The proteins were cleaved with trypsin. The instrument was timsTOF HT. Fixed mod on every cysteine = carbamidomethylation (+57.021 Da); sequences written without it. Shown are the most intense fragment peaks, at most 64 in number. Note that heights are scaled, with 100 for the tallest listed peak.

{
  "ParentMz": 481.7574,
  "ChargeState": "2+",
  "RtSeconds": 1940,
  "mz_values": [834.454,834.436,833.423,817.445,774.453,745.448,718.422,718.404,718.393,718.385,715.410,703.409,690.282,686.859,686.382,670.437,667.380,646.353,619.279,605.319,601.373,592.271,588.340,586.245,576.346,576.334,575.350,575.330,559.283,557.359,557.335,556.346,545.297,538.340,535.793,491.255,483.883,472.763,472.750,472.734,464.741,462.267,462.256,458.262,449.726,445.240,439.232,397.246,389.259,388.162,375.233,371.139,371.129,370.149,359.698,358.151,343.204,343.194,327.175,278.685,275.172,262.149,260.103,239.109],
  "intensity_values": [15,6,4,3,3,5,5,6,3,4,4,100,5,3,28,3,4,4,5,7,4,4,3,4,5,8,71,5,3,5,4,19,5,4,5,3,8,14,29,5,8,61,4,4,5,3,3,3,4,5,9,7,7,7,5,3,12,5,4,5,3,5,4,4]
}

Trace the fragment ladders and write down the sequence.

The neutral mass of the precursor (m/z 481.7574, 2+) is 961.500 Da.

With water plus a proton (19.018) as the starting point, the y ladder from the C-terminus reads:
y2 262.149: +243.131 = possibly D + K, or R + S
y3 375.233: +113.084 = L/I
y4 462.267: +87.034 = S
y5 575.350: +113.083 = L/I
y6 703.409: +128.059 = Q
y7 834.454: +131.045 = M
Delta (MH+ - last y): 128.05 = Q

Take a proton (1.007) as the start and read the b series from the N-terminus:
b2 260.103: +259.096 = possibly C(+57.02) + V, or M + Q
b3 388.162: +128.059 = Q

Putting the steps together: QMQLSL[243.131]. This is not a full sequence. Read L as L or I.

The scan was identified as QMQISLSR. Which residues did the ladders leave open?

243.131 Da is SR, whose residues add up to 243.133.
Calculated mass 961.502 Da; observed 961.500 Da.

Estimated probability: 99%
Identified fragments: b2 (260.103) | y2 (262.149) | y6-H2O++ (343.204) | b3-H2O (370.149) | b3-NH3 (371.139) | y3 (375.233) | b3 (388.162) | y4-NH3 (445.240) | y4 (462.267) | parent-H2O++ (472.750) | y5-H2O (557.335) | y5 (575.350) | y6-NH3 (686.382) | y6 (703.409) | y7 (834.454)